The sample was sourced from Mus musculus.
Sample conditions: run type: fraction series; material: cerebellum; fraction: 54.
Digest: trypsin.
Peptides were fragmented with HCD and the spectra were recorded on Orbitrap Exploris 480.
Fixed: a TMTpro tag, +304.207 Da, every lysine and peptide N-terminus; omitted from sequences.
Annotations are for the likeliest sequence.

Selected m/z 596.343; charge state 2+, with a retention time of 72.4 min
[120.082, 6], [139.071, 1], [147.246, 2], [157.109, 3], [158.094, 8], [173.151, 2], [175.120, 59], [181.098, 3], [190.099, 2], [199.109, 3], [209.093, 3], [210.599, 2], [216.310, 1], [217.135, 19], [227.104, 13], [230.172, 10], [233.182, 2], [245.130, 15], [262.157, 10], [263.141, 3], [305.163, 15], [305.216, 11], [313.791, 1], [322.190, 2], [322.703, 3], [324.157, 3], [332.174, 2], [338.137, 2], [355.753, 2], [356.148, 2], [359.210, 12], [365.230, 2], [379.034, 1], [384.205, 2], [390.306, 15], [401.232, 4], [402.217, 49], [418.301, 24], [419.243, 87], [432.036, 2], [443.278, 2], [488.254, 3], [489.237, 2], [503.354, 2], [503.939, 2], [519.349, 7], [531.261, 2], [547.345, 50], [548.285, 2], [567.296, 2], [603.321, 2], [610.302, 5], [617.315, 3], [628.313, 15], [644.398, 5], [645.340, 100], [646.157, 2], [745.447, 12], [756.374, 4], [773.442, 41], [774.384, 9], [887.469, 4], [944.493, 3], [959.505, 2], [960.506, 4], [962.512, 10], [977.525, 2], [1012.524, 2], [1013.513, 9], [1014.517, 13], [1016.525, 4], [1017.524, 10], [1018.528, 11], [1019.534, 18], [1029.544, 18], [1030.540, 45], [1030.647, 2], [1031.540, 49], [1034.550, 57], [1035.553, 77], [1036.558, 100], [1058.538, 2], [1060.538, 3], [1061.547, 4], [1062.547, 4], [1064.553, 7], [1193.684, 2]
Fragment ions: 175.120 = y1 +R, 322.190 = y2 +F, 419.243 = y3 +P, 548.285 = y4 +E, 645.340 = y5 +P, 774.384 = y6 +E, 418.301 = b1 +I, 547.345 = b2 +E, 644.398 = b3 +P, 773.442 = b4 +E, 157.109 = y1-H2O, 158.094 = y1-NH3, 305.163 = y2-NH3, 401.232 = y3-H2O, 402.217 = y3-NH3, 531.261 = y4-NH3, 628.313 = y5-NH3, 756.374 = y6-H2O, 390.306 = a1, 519.349 = a2, 745.447 = a4, 199.109 = int EP-CO, 209.093 = int EP-H2O, 217.135 = int PF-CO, 227.104 = int EP, 245.130 = int PF, 324.157 = int PEP, 338.137 = int EPE-H2O, 356.148 = int EPE, 120.082 = immonium F, 305.216 = whole tag
Rank 1: IEPEPFR (very high)
Modified residues: only the fixed ones
Monoisotopic mass: 1190.6620 Da
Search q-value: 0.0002